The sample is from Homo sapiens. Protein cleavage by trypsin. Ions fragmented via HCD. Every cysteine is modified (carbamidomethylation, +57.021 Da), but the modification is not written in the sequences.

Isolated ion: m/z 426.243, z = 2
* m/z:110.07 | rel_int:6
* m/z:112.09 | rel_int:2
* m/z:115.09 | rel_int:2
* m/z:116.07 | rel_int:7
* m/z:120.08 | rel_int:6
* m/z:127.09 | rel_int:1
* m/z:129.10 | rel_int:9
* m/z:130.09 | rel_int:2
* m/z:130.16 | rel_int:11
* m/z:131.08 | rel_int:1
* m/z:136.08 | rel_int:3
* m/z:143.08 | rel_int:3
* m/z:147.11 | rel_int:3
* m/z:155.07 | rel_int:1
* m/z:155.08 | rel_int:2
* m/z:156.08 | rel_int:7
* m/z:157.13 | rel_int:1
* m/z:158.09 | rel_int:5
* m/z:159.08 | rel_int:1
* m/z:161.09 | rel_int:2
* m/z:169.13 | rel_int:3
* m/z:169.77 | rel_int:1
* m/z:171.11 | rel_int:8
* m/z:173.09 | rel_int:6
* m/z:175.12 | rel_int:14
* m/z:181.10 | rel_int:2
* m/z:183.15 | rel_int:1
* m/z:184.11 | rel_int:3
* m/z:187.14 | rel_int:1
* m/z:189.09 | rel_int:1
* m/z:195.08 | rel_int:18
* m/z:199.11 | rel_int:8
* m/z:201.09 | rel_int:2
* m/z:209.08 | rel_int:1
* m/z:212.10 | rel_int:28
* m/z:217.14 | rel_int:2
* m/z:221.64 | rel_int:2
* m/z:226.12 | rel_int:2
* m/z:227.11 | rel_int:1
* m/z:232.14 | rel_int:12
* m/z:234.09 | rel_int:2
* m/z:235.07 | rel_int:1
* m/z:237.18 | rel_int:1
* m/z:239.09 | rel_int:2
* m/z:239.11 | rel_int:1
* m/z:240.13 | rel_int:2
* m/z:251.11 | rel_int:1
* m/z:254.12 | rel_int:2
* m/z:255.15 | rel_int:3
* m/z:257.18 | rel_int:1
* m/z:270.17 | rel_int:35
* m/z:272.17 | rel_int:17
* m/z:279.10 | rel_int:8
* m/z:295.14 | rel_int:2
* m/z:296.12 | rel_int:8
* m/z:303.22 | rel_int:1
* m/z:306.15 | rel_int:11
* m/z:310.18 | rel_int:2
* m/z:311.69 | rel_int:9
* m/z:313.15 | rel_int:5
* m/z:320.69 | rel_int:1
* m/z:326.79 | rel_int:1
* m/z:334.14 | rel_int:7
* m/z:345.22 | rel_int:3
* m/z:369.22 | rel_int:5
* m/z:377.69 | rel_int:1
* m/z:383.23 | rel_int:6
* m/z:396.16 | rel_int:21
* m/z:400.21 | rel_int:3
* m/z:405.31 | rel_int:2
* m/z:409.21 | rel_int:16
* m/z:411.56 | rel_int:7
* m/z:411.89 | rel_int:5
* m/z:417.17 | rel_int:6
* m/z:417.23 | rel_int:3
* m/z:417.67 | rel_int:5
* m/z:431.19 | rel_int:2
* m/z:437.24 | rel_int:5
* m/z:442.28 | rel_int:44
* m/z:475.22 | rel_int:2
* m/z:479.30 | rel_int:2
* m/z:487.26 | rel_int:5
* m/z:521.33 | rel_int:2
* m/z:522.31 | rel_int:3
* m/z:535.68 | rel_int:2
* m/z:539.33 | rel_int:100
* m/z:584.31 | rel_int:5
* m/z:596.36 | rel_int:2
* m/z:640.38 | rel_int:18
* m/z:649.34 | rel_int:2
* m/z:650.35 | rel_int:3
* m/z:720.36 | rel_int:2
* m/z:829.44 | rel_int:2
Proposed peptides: {"NPTPPIGR": "high"}
Protein match: Eukaryotic translation initiation factor 4 gamma 3 (EIF4G3, O43432) | Position in protein: 166-173 | Observed mass: 850.471 Da | Order not shown by the fragments: none
Labelled peaks: {"imm R-NH3": 112.09, "y1-NH3": 158.09, "IG internal": 171.11, "y1": 175.12, "PT-H2O internal": 181.10, "a2": 184.11, "b2-NH3": 195.08, "PT internal": 199.11, "b2": 212.10, "y4^2": 221.64, "y2": 232.14, "y5^2": 270.17, "b3-H2O": 295.14, "b3-NH3": 296.12, "y6-H2O^2": 311.69, "b3": 313.15, "y6^2": 320.69, "y3": 345.22, "y7^2": 369.22, "parent-H2O^2": 417.23, "y4": 442.28, "y5-NH3": 522.31, "y5": 539.33, "y6": 640.38}